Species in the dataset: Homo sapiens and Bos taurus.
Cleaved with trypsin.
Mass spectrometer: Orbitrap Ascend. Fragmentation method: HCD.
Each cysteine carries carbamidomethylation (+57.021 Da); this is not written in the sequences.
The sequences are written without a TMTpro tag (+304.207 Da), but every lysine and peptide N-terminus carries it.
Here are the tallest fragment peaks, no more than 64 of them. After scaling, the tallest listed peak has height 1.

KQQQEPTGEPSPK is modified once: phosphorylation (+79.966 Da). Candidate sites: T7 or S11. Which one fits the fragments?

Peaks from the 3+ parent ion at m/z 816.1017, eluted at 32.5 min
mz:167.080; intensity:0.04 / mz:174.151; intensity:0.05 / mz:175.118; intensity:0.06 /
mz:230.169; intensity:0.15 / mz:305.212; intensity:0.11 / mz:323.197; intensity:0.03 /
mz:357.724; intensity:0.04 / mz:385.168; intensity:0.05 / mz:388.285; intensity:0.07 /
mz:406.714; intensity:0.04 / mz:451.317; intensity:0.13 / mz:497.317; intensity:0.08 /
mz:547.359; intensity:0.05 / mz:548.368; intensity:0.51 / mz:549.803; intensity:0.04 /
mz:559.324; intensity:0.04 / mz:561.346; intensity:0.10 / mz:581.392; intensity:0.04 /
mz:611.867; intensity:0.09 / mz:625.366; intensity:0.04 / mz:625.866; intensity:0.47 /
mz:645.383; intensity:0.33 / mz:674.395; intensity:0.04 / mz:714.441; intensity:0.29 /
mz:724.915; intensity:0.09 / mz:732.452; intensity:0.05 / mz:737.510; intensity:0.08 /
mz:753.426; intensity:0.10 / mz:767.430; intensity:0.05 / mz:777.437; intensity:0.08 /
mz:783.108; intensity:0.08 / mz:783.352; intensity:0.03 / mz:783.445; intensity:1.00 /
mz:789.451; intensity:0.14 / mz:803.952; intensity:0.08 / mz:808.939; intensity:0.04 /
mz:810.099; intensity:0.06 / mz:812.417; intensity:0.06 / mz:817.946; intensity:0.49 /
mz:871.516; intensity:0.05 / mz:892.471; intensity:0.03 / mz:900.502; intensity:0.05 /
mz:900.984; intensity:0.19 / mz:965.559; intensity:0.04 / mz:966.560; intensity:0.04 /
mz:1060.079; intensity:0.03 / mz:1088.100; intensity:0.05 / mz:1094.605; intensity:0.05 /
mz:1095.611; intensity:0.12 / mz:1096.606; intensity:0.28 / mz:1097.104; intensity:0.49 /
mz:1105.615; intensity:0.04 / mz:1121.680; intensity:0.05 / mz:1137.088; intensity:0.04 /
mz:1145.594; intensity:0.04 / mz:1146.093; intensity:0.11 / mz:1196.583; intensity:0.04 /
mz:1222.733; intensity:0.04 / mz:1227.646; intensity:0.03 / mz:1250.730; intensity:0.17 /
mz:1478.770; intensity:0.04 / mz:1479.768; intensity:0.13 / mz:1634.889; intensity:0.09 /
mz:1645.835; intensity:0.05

The answer is S11, corresponding to KQQQEPTGEPS(ph)PK. On the basis of b7^2+ at 724.915, b8^2+ at 753.426 and b9^2+ at 817.946, the site that fits is S11, not T7.

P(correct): 0.99
Peak identities: precursor-H3PO4^3+ (783.445); y2 (548.368); b9^2+ (817.946); b5^2+ (625.866); y4-H3PO4 (714.441); b11-H3PO4^2+ (900.984); b5 (1250.730); y1 (451.317); whole tag (305.212); b4^2+ (561.346); b8^2+ (753.426); b7^2+ (724.915); b9 (1634.889); b3^2+ (497.317); b1 (737.510); y4 (812.417); precursor-H2O^3+ (810.099); b4 (1121.680); y6-H3PO4 (900.502); int. EPTG (385.168); y8 (1196.583); y8-H3PO4^2+ (549.803); a5 (1222.733); b9-H2O^2+ (808.939); b6^2+ (674.395); y4^2+ (406.714); y4-H3PO4^2+ (357.724); y9-H3PO4 (1227.646)